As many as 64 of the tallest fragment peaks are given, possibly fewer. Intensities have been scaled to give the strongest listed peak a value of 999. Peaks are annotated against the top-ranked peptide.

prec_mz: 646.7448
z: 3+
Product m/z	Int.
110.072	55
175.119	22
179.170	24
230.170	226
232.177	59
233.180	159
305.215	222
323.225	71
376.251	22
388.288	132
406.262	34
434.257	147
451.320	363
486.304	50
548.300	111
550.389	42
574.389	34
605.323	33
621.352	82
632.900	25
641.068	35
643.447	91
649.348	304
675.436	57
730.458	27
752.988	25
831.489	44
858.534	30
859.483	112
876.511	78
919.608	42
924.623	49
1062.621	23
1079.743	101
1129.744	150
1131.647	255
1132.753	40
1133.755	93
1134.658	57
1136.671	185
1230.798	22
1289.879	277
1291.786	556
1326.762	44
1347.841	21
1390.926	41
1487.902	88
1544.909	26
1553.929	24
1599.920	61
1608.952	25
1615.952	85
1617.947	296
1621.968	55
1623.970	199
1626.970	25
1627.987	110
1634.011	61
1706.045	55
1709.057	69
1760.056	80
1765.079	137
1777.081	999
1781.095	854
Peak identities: 1291.79 b6 | 451.32 y1 | 649.35 b3 | 1289.88 y6 | 305.22 whole tag | 434.26 b1 | 859.48 b5 | 548.30 b2 | 1079.74 y4 | 643.45 int(PLK[+304.2071]) | 1487.90 b8 | 621.35 a3 | 831.49 a5 | 550.39 y2 | 1390.93 y7 | 641.07 prec-NH3^3 | 406.26 a1 | 752.99 y8^2
Interpretation: [+304.2071]-ENTPLK[+304.2071]PVK[+304.2071], probability 99%
PTMs: a TMTpro tag on the N-terminus, a TMTpro tag on K6 and a TMTpro tag on K9 | Formula: C70[13C]21H155N15[15N]6O23 | Bond coverage: 7 of 8 | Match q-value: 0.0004 | Protein match: vesicle-fusing ATPase (LOC103053086, A0A9F2R8E9) | Residues: 153-161 | Protein's organism: Python bivittatus | Residues the ladder does not order: P4-L5

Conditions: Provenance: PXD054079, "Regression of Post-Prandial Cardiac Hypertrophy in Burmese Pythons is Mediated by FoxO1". Material from Python bivittatus was analysed. The sample: material: heart ventricle tissue; mixed: pooled feeding timepoints (TMT multiplex). Peptides were produced with trypsin as the protease. Tandem mass spectra were obtained on Q Exactive HF-X. Fragment peaks have been charge-reduced to 1+ wherever their charge could be determined.